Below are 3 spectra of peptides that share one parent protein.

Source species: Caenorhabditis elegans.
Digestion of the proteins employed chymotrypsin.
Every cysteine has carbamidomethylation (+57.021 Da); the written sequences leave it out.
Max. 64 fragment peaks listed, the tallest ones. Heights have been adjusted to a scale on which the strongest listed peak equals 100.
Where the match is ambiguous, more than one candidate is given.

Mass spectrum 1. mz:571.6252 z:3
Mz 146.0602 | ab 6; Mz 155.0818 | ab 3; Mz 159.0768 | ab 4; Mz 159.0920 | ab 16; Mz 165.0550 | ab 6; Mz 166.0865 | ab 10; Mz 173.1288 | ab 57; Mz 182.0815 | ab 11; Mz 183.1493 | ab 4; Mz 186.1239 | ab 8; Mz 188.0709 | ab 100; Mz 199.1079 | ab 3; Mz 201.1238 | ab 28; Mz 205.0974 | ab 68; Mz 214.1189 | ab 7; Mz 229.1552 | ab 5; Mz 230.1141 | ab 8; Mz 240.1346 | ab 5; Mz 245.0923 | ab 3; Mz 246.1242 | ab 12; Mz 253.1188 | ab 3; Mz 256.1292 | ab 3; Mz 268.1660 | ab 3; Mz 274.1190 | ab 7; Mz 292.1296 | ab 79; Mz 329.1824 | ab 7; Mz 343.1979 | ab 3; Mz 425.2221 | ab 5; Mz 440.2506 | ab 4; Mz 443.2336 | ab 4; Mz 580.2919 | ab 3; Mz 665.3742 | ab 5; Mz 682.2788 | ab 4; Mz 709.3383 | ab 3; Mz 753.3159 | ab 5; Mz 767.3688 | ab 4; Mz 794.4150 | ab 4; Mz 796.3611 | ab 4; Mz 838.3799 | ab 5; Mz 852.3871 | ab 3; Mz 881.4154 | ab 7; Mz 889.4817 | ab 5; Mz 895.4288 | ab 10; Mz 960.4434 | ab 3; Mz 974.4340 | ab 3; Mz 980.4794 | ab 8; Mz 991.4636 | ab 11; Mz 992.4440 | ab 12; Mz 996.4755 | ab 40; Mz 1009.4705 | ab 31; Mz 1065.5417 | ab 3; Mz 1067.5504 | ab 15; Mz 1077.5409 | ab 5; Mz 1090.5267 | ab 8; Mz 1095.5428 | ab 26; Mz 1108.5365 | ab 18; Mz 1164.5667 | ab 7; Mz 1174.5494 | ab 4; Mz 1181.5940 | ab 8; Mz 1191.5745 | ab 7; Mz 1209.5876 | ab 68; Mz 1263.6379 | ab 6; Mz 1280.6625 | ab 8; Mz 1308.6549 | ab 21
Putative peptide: TVQKAHESDVNVISW 99%
Peaks accounted for:
Mz 146.0602 | ab 6 | assignment ?; Mz 155.0818 | ab 3 | assignment ?; Mz 159.0768 | ab 4 | assignment ?; Mz 159.0920 | ab 16 | assignment Imm-W; Mz 165.0550 | ab 6 | assignment ?; Mz 166.0865 | ab 10 | assignment ?; Mz 173.1288 | ab 57 | assignment a2; Mz 182.0815 | ab 11 | assignment ?; Mz 183.1493 | ab 4 | assignment ?; Mz 186.1239 | ab 8 | assignment VN-CO internal; Mz 188.0709 | ab 100 | assignment ?; Mz 199.1079 | ab 3 | assignment ?; Mz 201.1238 | ab 28 | assignment b2; Mz 205.0974 | ab 68 | assignment y1; Mz 214.1189 | ab 7 | assignment VN internal; Mz 229.1552 | ab 5 | assignment ?; Mz 230.1141 | ab 8 | assignment ?; Mz 240.1346 | ab 5 | assignment ?; Mz 245.0923 | ab 3 | assignment ?; Mz 246.1242 | ab 12 | assignment ?; Mz 253.1188 | ab 3 | assignment ?; Mz 256.1292 | ab 3 | assignment ?; Mz 268.1660 | ab 3 | assignment ?; Mz 274.1190 | ab 7 | assignment y2-H2O; Mz 292.1296 | ab 79 | assignment y2; Mz 329.1824 | ab 7 | assignment b3; Mz 343.1979 | ab 3 | assignment ?; Mz 425.2221 | ab 5 | assignment ?; Mz 440.2506 | ab 4 | assignment b4-NH3; Mz 443.2336 | ab 4 | assignment ?; Mz 580.2919 | ab 3 | assignment ?; Mz 665.3742 | ab 5 | assignment b6; Mz 682.2788 | ab 4 | assignment ?; Mz 709.3383 | ab 3 | assignment ?; Mz 753.3159 | ab 5 | assignment ?; Mz 767.3688 | ab 4 | assignment ?; Mz 794.4150 | ab 4 | assignment b7; Mz 796.3611 | ab 4 | assignment ?; Mz 838.3799 | ab 5 | assignment ?; Mz 852.3871 | ab 3 | assignment ?; Mz 881.4154 | ab 7 | assignment ?; Mz 889.4817 | ab 5 | assignment ?; Mz 895.4288 | ab 10 | assignment ?; Mz 960.4434 | ab 3 | assignment ?; Mz 974.4340 | ab 3 | assignment ?; Mz 980.4794 | ab 8 | assignment ?; Mz 991.4636 | ab 11 | assignment ?; Mz 992.4440 | ab 12 | assignment ?; Mz 996.4755 | ab 40 | assignment b9; Mz 1009.4705 | ab 31 | assignment ?; Mz 1065.5417 | ab 3 | assignment ?; Mz 1067.5504 | ab 15 | assignment a10; Mz 1077.5409 | ab 5 | assignment b10-H2O; Mz 1090.5267 | ab 8 | assignment ?; Mz 1095.5428 | ab 26 | assignment b10; Mz 1108.5365 | ab 18 | assignment ?; Mz 1164.5667 | ab 7 | assignment ?; Mz 1174.5494 | ab 4 | assignment ?; Mz 1181.5940 | ab 8 | assignment a11; Mz 1191.5745 | ab 7 | assignment b11-H2O; Mz 1209.5876 | ab 68 | assignment b11; Mz 1263.6379 | ab 6 | assignment ?; Mz 1280.6625 | ab 8 | assignment a12; Mz 1308.6549 | ab 21 | assignment b12

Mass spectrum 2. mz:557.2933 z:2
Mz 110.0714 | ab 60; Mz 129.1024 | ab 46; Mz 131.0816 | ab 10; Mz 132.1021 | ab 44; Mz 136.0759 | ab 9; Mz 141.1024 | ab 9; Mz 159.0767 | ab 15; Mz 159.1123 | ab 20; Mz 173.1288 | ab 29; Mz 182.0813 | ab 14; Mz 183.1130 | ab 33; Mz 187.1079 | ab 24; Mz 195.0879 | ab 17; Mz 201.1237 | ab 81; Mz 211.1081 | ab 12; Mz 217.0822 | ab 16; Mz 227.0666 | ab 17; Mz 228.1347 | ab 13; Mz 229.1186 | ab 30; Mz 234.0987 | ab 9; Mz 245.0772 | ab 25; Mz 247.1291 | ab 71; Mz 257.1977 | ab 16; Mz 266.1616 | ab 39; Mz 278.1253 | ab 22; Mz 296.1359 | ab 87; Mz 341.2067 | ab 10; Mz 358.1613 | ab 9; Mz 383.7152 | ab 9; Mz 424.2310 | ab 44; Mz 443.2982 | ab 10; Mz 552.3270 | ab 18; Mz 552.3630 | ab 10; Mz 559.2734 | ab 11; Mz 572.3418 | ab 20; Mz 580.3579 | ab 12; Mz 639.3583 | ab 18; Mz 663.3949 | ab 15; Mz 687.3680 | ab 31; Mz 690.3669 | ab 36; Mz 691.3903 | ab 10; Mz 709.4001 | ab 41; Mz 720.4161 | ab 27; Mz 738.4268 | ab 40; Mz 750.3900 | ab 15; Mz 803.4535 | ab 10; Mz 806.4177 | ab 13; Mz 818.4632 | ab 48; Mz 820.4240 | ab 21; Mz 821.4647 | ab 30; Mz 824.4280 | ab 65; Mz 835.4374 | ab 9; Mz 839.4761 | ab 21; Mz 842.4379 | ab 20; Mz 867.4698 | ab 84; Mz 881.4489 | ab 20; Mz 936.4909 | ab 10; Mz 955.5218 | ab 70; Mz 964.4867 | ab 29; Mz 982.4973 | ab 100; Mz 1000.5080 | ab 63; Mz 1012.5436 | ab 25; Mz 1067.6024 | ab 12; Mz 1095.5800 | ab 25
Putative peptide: TGHKKSVEDL 90%
Peaks accounted for:
Mz 110.0714 | ab 60 | assignment Imm-H; Mz 129.1024 | ab 46 | assignment ?; Mz 131.0816 | ab 10 | assignment a2; Mz 132.1021 | ab 44 | assignment y1; Mz 136.0759 | ab 9 | assignment ?; Mz 141.1024 | ab 9 | assignment ?; Mz 159.0767 | ab 15 | assignment b2; Mz 159.1123 | ab 20 | assignment SV-CO internal; Mz 173.1288 | ab 29 | assignment ?; Mz 182.0813 | ab 14 | assignment ?; Mz 183.1130 | ab 33 | assignment ?; Mz 187.1079 | ab 24 | assignment SV internal; Mz 195.0879 | ab 17 | assignment GH internal; Mz 201.1237 | ab 81 | assignment ?; Mz 211.1081 | ab 12 | assignment ?; Mz 217.0822 | ab 16 | assignment ED-CO internal; Mz 227.0666 | ab 17 | assignment ED-H2O internal; Mz 228.1347 | ab 13 | assignment ?; Mz 229.1186 | ab 30 | assignment y2-H2O; Mz 234.0987 | ab 9 | assignment ?; Mz 245.0772 | ab 25 | assignment ED internal; Mz 247.1291 | ab 71 | assignment y2; Mz 257.1977 | ab 16 | assignment KK internal; Mz 266.1616 | ab 39 | assignment HK internal; Mz 278.1253 | ab 22 | assignment b3-H2O; Mz 296.1359 | ab 87 | assignment b3; Mz 341.2067 | ab 10 | assignment ?; Mz 358.1613 | ab 9 | assignment y3-H2O; Mz 383.7152 | ab 9 | assignment ?; Mz 424.2310 | ab 44 | assignment b4; Mz 443.2982 | ab 10 | assignment KKSV internal; Mz 552.3270 | ab 18 | assignment b5; Mz 552.3630 | ab 10 | assignment ?; Mz 559.2734 | ab 11 | assignment ?; Mz 572.3418 | ab 20 | assignment ?; Mz 580.3579 | ab 12 | assignment ?; Mz 639.3583 | ab 18 | assignment b6; Mz 663.3949 | ab 15 | assignment ?; Mz 687.3680 | ab 31 | assignment ?; Mz 690.3669 | ab 36 | assignment y6; Mz 691.3903 | ab 10 | assignment ?; Mz 709.4001 | ab 41 | assignment ?; Mz 720.4161 | ab 27 | assignment b7-H2O; Mz 738.4268 | ab 40 | assignment b7; Mz 750.3900 | ab 15 | assignment ?; Mz 803.4535 | ab 10 | assignment ?; Mz 806.4177 | ab 13 | assignment ?; Mz 818.4632 | ab 48 | assignment y7; Mz 820.4240 | ab 21 | assignment ?; Mz 821.4647 | ab 30 | assignment ?; Mz 824.4280 | ab 65 | assignment ?; Mz 835.4374 | ab 9 | assignment ?; Mz 839.4761 | ab 21 | assignment a8; Mz 842.4379 | ab 20 | assignment ?; Mz 867.4698 | ab 84 | assignment b8; Mz 881.4489 | ab 20 | assignment ?; Mz 936.4909 | ab 10 | assignment ?; Mz 955.5218 | ab 70 | assignment y8; Mz 964.4867 | ab 29 | assignment b9-H2O; Mz 982.4973 | ab 100 | assignment b9; Mz 1000.5080 | ab 63 | assignment ?; Mz 1012.5436 | ab 25 | assignment y9; Mz 1067.6024 | ab 12 | assignment ?; Mz 1095.5800 | ab 25 | assignment ?

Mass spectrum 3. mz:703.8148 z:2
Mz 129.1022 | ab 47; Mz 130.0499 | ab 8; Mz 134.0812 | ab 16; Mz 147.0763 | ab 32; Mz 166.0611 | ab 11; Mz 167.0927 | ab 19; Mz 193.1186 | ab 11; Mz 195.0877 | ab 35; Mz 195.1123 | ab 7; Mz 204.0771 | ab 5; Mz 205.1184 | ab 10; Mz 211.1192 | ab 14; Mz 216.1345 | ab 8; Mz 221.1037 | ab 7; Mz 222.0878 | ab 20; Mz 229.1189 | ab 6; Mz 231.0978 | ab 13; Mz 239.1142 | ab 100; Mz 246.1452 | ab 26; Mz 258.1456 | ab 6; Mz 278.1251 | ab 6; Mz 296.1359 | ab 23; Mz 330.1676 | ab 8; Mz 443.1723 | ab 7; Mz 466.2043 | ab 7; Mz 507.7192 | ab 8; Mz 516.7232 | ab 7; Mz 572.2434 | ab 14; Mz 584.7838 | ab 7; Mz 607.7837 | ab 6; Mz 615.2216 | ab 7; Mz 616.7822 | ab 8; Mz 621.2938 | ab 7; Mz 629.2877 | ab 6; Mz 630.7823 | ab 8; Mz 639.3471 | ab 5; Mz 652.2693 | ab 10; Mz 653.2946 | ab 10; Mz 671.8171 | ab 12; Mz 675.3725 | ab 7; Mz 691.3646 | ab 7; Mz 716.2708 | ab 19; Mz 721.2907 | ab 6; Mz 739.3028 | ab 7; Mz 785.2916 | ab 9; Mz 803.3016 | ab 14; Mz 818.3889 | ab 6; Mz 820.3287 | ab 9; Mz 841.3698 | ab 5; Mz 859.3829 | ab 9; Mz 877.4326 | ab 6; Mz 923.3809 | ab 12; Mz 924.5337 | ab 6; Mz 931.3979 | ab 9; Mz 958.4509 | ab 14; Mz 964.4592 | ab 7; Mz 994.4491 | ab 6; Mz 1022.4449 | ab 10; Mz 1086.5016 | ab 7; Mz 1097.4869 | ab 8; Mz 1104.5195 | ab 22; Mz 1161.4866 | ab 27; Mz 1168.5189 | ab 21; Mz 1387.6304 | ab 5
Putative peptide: THGM[Oxidation]SGESKTEVQ 99%
Peaks accounted for:
Mz 129.1022 | ab 47 | assignment ?; Mz 130.0499 | ab 8 | assignment y1-NH3; Mz 134.0812 | ab 16 | assignment ?; Mz 147.0763 | ab 32 | assignment y1; Mz 166.0611 | ab 11 | assignment ?; Mz 167.0927 | ab 19 | assignment HG-CO internal; Mz 193.1186 | ab 11 | assignment ?; Mz 195.0877 | ab 35 | assignment HG internal; Mz 195.1123 | ab 7 | assignment ?; Mz 204.0771 | ab 5 | assignment ?; Mz 205.1184 | ab 10 | assignment ?; Mz 211.1192 | ab 14 | assignment a2; Mz 216.1345 | ab 8 | assignment SK internal; Mz 221.1037 | ab 7 | assignment b2-H2O; Mz 222.0878 | ab 20 | assignment ?; Mz 229.1189 | ab 6 | assignment y2-NH3; Mz 231.0978 | ab 13 | assignment TE internal; Mz 239.1142 | ab 100 | assignment b2; Mz 246.1452 | ab 26 | assignment y2; Mz 258.1456 | ab 6 | assignment ?; Mz 278.1251 | ab 6 | assignment b3-H2O; Mz 296.1359 | ab 23 | assignment b3; Mz 330.1676 | ab 8 | assignment TEV internal; Mz 443.1723 | ab 7 | assignment b4; Mz 466.2043 | ab 7 | assignment b9++; Mz 507.7192 | ab 8 | assignment b10-H2O++; Mz 516.7232 | ab 7 | assignment b10++; Mz 572.2434 | ab 14 | assignment b11-H2O++; Mz 584.7838 | ab 7 | assignment ?; Mz 607.7837 | ab 6 | assignment ?; Mz 615.2216 | ab 7 | assignment ?; Mz 616.7822 | ab 8 | assignment ?; Mz 621.2938 | ab 7 | assignment y12-CH4SO++; Mz 629.2877 | ab 6 | assignment ?; Mz 630.7823 | ab 8 | assignment b12++; Mz 639.3471 | ab 5 | assignment ?; Mz 652.2693 | ab 10 | assignment b7-CH4SO; Mz 653.2946 | ab 10 | assignment y12++; Mz 671.8171 | ab 12 | assignment parent-CH4SO++; Mz 675.3725 | ab 7 | assignment ?; Mz 691.3646 | ab 7 | assignment y6; Mz 716.2708 | ab 19 | assignment b7; Mz 721.2907 | ab 6 | assignment ?; Mz 739.3028 | ab 7 | assignment b8-CH4SO; Mz 785.2916 | ab 9 | assignment b8-H2O; Mz 803.3016 | ab 14 | assignment b8; Mz 818.3889 | ab 6 | assignment ?; Mz 820.3287 | ab 9 | assignment ?; Mz 841.3698 | ab 5 | assignment ?; Mz 859.3829 | ab 9 | assignment ?; Mz 877.4326 | ab 6 | assignment y8; Mz 923.3809 | ab 12 | assignment ?; Mz 924.5337 | ab 6 | assignment ?; Mz 931.3979 | ab 9 | assignment b9; Mz 958.4509 | ab 14 | assignment ?; Mz 964.4592 | ab 7 | assignment y9; Mz 994.4491 | ab 6 | assignment ?; Mz 1022.4449 | ab 10 | assignment ?; Mz 1086.5016 | ab 7 | assignment ?; Mz 1097.4869 | ab 8 | assignment b11-CH4SO; Mz 1104.5195 | ab 22 | assignment y11-CH4SO; Mz 1161.4866 | ab 27 | assignment b11; Mz 1168.5189 | ab 21 | assignment y11; Mz 1387.6304 | ab 5 | assignment ?

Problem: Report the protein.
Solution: Glutamate-rich WD repeat-containing protein 1 (grwd-1, Q9N393).

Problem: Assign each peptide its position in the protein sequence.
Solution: THGMSGESKTEVQ (203-215), TGHKKSVEDL (272-281), TVQKAHESDVNVISW (316-330).

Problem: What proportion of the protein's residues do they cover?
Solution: A total of 38 of 453 residues (8%).